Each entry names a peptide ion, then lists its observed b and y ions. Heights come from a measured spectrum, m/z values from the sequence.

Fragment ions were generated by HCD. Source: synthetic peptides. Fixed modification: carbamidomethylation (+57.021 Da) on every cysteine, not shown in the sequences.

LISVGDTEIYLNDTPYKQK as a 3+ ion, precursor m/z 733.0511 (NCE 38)
{147.113, 16} [y1] {227.175, 75} [b2] {275.171, 24} [y2] {314.207, 25} [b3] {403.266, 36} [y3] {553.796, 2} [y9^2] {566.330, 9} [y4] {635.327, 5} [y10^2] {663.382, 100} [y5] {764.430, 42} [y6]
{815.415, 4} [b8] {879.457, 15} [y7] {892.939, 3} [y15^2] {942.473, 6} [y16^2] {993.500, 33} [y8] {1106.584, 34} [y9] {1269.647, 44} [y10] {1382.731, 15} [y11] {1511.774, 6} [y12]

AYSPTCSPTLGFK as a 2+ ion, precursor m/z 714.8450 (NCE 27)
{147.113, 3} [y1] {235.108, 25} [b2] {294.181, 2} [y2] {322.140, 14} [b3] {351.203, 5} [y3] {455.229, 1} [y8^2] {464.287, 2} [y4] {505.752, 4} [y9^2] {554.279, 100} [y10^2] {565.334, 1} [y5]
{597.795, 62} [y11^2] {662.387, 10} [y6] {679.326, 1} [y12^2] {680.271, 1} [b6] {749.419, 12} [y7] {767.303, 1} [b7] {909.450, 15} [y8] {1010.498, 12} [y9] {1107.550, 36} [y10] {1194.582, 18} [y11]

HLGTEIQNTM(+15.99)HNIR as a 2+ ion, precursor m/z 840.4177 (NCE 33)
{175.119, 10} [y1] {251.150, 100} [b2] {288.203, 4} [y2] {308.172, 7} [b3] {402.246, 9} [y3] {409.219, 5} [b4] {538.262, 13} [b5] {539.305, 7} [y4] {651.346, 11} [b6] {686.340, 2} [y5]
{715.346, 12} [y12^2] {753.362, 3} [b13^2] {771.888, 12} [y13^2] {779.405, 3} [b7] {787.388, 6} [y6] {893.448, 4} [b8] {901.431, 10} [y7] {1029.489, 18} [y8] {1142.573, 10} [y9] {1271.616, 6} [y10]
{1372.664, 5} [y11] {1429.685, 38} [y12] {1542.769, 5} [y13]

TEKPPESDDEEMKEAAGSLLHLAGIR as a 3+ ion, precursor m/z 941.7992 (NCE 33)
{175.119, 16} [y1] {231.098, 15} [b2] {333.706, 3} [y6^2] {345.224, 8} [y3] {359.193, 4} [b3] {416.262, 16} [y4] {456.245, 11} [b4] {500.217, 2} [b9^2] {518.817, 3} [y10^2] {529.346, 14} [y5]
{589.854, 5} [y12^2] {654.375, 2} [y13^2] {666.405, 29} [y6] {682.341, 3} [b6] {718.423, 7} [y14^2] {779.489, 19} [y7] {783.943, 6} [y15^2] {858.867, 4} [b15^2] {892.573, 9} [y8] {912.985, 4} [y17^2]
{970.499, 4} [y18^2] {979.605, 12} [y9] {1036.626, 42} [y10] {1071.528, 7} [y20^2] {1107.663, 26} [y11] {1136.050, 4} [y21^2] {1178.700, 30} [y12] {1184.576, 32} [y22^2] {1233.102, 100} [y23^2] {1307.743, 23} [y13]
{1388.552, 5} [b12] {1435.838, 7} [y14] {1566.878, 3} [y15]

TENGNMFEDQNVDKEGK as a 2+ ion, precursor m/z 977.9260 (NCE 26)
{147.113, 3} [y1] {204.134, 30} [y2] {231.098, 20} [b2] {333.177, 21} [y3] {345.140, 2} [b3] {402.162, 4} [b4] {461.272, 33} [y4] {516.205, 10} [b5] {576.299, 35} [y5] {647.245, 19} [b6]
{675.367, 11} [y6] {720.327, 2} [y12^2] {789.410, 21} [y7] {794.314, 4} [b7] {805.859, 28} [y14^2] {862.881, 100} [y15^2] {876.362, 3} [b15^2] {917.469, 44} [y8] {923.356, 8} [b8] {927.402, 4} [y16^2]
{1032.496, 32} [y9] {1038.383, 24} [b9] {1161.538, 32} [y10] {1308.607, 53} [y11] {1439.647, 17} [y12] {1494.580, 7} [b13] {1610.712, 4} [y14] {1751.718, 3} [b15]

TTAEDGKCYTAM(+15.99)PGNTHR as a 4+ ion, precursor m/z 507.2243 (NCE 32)
{203.103, 17} [b2] {207.116, 2} [y3^2] {312.178, 3} [y2] {341.175, 29} [y6^2] {403.182, 1} [b4] {413.226, 6} [y3] {414.693, 7} [y7^2] {450.211, 1} [y8^2] {500.735, 2} [y9^2] {513.714, 1} [b9^2]
{518.209, 1} [b5] {527.268, 12} [y4] {541.905, 2} [y14^3] {564.237, 2} [b10^2] {584.290, 12} [y5] {584.919, 2} [y15^3] {599.756, 1} [b11^2] {608.598, 3} [y16^3] {642.281, 2} [y17^3] {662.282, 3} [y11^2]
{681.343, 100} [y6] {703.326, 1} [b7] {754.840, 2} [y13^2] {812.354, 5} [y14^2] {828.378, 6} [y7] {863.356, 1} [b8] {876.875, 2} [y15^2] {899.415, 3} [y8] {926.385, 2} [b17^2] {1000.463, 2} [y9]
{1163.526, 1} [y10]

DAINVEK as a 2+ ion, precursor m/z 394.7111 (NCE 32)
{147.113, 34} [y1] {187.071, 63} [b2] {276.155, 68} [y2] {300.155, 5} [b3] {301.679, 3} [y5^2] {337.198, 1} [y6^2] {375.224, 52} [y3] {414.198, 2} [b4] {489.267, 100} [y4] {513.267, 1} [b5]
{602.351, 69} [y5] {673.388, 4} [y6]

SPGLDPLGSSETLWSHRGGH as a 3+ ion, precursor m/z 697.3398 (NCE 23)
{156.077, 4} [y1] {185.092, 12} [b2] {242.114, 16} [b3] {270.120, 1} [y3] {282.143, 1} [y5^2] {325.660, 1} [y6^2] {355.198, 15} [b4] {418.699, 4} [y7^2] {426.221, 2} [y4] {470.225, 39} [b5]
{475.241, 1} [y8^2] {525.765, 3} [y9^2] {563.280, 4} [y5] {567.277, 1} [b6] {633.802, 1} [y11^2] {650.312, 11} [y6] {677.318, 3} [y12^2] {680.361, 2} [b7] {705.829, 10} [y13^2] {737.383, 1} [b8]
{762.371, 5} [y14^2] {810.898, 100} [y15^2] {832.899, 1} [b16^2] {836.391, 9} [y7] {868.411, 54} [y16^2] {910.950, 2} [b17^2] {911.447, 2} [b10] {924.953, 5} [y17^2] {939.461, 2} [b18^2] {949.475, 1} [y8]
{953.464, 25} [y18^2] {967.971, 2} [b19^2] {1040.490, 1} [b11] {1050.523, 1} [y9] {1141.537, 2} [b12] {1254.621, 3} [b13] {1266.597, 1} [y11]

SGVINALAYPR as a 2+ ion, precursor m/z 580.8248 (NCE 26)
{145.061, 4} [b2] {175.119, 3} [y1] {244.129, 100} [b3] {272.172, 38} [y2] {310.182, 1} [y5^2] {345.700, 1} [y6^2] {357.213, 19} [b4] {402.722, 2} [y7^2] {435.235, 40} [y3] {459.264, 14} [y8^2]
{471.256, 5} [b5] {506.272, 54} [y4] {508.798, 2} [y9^2] {537.309, 1} [y10^2] {542.293, 14} [b6] {619.356, 47} [y5] {655.377, 3} [b7] {690.393, 31} [y6] {726.414, 3} [b8] {804.436, 71} [y7]
{889.478, 1} [b9] {917.520, 30} [y8] {1016.589, 1} [y9] {1073.610, 1} [y10]

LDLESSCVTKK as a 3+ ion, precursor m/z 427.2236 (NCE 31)
{147.113, 57} [y1] {229.118, 75} [b2] {275.208, 16} [y2] {342.202, 10} [b3] {376.255, 27} [y3] {405.213, 26} [y7^2] {469.734, 24} [y8^2] {475.324, 21} [y4] {526.276, 42} [y9^2] {583.790, 63} [y10^2]
{635.354, 11} [y5] {722.387, 33} [y6] {809.419, 100} [y7] {938.461, 46} [y8]

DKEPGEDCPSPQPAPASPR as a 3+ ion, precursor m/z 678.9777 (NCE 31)
{175.119, 3} [y1] {244.129, 9} [b2] {264.150, 10} [y5^2] {272.172, 3} [y2] {348.195, 9} [y7^2] {359.204, 2} [y3] {373.172, 15} [b3] {460.751, 14} [y9^2] {466.177, 3} [b8^2] {470.225, 3} [b4]
{527.294, 36} [y5] {558.219, 6} [b10^2] {598.331, 6} [y6] {656.289, 3} [b6] {695.383, 100} [y7] {771.316, 3} [b7] {831.881, 6} [y16^2] {920.495, 23} [y9] {931.346, 12} [b8] {1115.431, 18} [b10]
{1340.542, 7} [b12]